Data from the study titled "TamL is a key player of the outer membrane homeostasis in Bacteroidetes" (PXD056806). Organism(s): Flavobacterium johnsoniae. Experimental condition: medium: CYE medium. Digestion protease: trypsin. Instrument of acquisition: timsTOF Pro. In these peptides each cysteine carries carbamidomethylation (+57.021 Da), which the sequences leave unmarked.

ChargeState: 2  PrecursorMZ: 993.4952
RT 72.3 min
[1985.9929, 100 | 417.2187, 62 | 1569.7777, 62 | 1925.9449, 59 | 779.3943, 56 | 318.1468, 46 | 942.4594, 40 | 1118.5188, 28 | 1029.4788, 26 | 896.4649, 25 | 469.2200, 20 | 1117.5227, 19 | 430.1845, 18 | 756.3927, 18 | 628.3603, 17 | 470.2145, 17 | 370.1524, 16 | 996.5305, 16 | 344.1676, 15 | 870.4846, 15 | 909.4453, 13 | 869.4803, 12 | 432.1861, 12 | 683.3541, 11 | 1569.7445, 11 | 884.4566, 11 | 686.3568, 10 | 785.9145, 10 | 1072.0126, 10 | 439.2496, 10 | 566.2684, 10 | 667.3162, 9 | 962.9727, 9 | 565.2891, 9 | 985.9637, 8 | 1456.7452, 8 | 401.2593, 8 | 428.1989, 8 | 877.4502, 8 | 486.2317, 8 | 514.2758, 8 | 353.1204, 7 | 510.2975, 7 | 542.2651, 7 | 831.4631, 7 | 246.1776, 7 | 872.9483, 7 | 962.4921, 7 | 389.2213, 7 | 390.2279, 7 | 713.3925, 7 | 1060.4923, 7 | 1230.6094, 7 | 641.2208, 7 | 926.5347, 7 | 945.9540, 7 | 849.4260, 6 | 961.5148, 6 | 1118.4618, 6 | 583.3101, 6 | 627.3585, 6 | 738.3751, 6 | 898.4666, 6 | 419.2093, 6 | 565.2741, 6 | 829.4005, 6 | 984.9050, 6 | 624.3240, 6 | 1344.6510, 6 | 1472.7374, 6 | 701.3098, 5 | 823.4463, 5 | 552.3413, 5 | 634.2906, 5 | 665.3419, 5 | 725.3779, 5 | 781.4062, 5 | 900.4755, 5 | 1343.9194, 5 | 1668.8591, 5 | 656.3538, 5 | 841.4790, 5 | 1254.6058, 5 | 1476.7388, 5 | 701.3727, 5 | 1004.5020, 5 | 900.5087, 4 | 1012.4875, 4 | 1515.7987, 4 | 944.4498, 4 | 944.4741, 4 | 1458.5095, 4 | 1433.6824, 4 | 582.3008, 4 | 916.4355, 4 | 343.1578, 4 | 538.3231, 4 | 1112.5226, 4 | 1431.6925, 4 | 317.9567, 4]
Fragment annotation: y2 246.1776 | b3 318.1468 | a4 389.2213 | b4 417.2187 | b5 514.2758 | b6 627.3585 | b7-H2O 738.3751 | b7 756.3927 | y7 829.4005 | b8 869.4803 | y8 916.4355 | y10 1060.4923 | y11 1117.5227 | y12 1230.6094 | y14 1472.7374 | y15 1569.7777 | y16 1668.8591 | parent 1985.9929
Peptide call: VAM(ox)VPIEIGGSSGTDYFVK
ID confidence: 0.99
Other possibilities: none close
Elemental formula: C89H140N20O29S | Monoisotopic mass: 1984.9816 Da | Explained intensity: 32% | Backbone bonds with an ion: 10 of 18 | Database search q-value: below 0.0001 | Source protein: Membrane fusion protein, multidrug efflux system (SAMN05444388_104358, A0A1M5MYU6) | Taxon: Flavobacterium johnsoniae | Neutral mass: 1984.976 Da